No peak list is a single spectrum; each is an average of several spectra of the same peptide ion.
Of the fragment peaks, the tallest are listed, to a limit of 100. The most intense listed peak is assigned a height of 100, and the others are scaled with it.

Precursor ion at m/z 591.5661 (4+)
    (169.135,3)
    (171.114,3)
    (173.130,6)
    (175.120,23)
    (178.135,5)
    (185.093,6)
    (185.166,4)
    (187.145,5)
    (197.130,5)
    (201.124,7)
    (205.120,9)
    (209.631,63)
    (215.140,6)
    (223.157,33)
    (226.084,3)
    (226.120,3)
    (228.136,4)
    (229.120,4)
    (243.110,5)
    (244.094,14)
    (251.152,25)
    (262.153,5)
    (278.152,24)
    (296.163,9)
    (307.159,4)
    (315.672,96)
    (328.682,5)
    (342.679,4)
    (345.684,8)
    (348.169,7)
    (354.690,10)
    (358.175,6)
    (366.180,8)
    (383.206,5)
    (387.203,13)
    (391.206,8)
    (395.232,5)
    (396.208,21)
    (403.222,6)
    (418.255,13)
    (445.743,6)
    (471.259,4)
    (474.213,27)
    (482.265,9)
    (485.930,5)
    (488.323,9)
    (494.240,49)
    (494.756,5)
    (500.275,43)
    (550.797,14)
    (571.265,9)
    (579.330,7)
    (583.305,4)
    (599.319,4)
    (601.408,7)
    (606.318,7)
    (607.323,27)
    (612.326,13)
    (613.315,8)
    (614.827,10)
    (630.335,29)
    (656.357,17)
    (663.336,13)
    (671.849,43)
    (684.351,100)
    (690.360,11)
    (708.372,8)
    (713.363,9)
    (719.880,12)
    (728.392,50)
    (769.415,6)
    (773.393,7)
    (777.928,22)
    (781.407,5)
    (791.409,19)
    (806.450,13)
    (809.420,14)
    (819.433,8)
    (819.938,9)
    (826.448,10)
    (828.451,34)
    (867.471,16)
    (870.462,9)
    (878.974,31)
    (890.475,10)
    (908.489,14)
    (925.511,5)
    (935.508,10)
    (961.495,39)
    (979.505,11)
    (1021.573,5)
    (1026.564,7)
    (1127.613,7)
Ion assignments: 175.120 is y(1) +R, 418.255 is y(3) +SR, 209.631 is y(3)^2, 630.335 is y(5) +PD, 315.672 is y(5)^2, 550.797 is y(9)^2, 614.827 is y(10)^2 +Q, 671.849 is y(11)^2 +N, 728.392 is y(12)^2 +L, 485.930 is y(12)^3, 777.928 is y(13)^2 +V, 828.451 is y(14)^2 +T, 878.974 is y(15)^2 +T, 935.508 is y(16)^2 +I, 500.275 is y(17)^4 +Q, 251.152 is b(2) +HI, 366.180 is b(3) +D, 494.240 is b(4) +Q, 607.323 is b(5) +I, 708.372 is b(6) +T, 354.690 is b(6)^2, 809.420 is b(7) +T, 908.489 is b(8) +V, 1021.573 is b(9) +L, 867.471 is b(15)^2, 612.326 is y(5)-18, 613.315 is y(5)-17, 307.159 is y(5)-17^2, 606.318 is y(10)-17^2, 663.336 is y(11)-17^2, 719.880 is y(12)-17^2, 769.415 is y(13)-17^2, 819.938 is y(14)-17^2, 870.462 is y(15)-17^2, 348.169 is b(3)-18, 690.360 is b(6)-18, 345.684 is b(6)-18^2, 791.409 is b(7)-18, 396.208 is b(7)-18^2, 890.475 is b(8)-18, 445.743 is b(8)-18^2, 223.157 is a(2), 579.330 is a(5), 173.130 is internal-TV-28, 187.145 is internal-IT-28, 197.130 is internal-IT-18, 201.124 is internal-TV, 215.140 is internal-IT, 228.136 is internal-LN, 229.120 is internal-ID, 243.110 is internal-NQ, 244.094 is internal-DQ, 358.175 is internal-KND, 471.259 is internal-LKND
Peptide call: HIDQITTVLNQLKNDPDSRR
Chance of being right: 0.99
Alternatives: none
Mods: none
Molecular formula: C99H167N33O34
Calculated monoisotopic mass: 2362.2353 Da
Explained intensity: 68%
Protein match: Thymidylate synthase (thyA, P0A884)
Protein positions: 108-127
Taxon: Escherichia coli

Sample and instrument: Biological source: Escherichia coli. The technique used to fragment the peptides was HCD.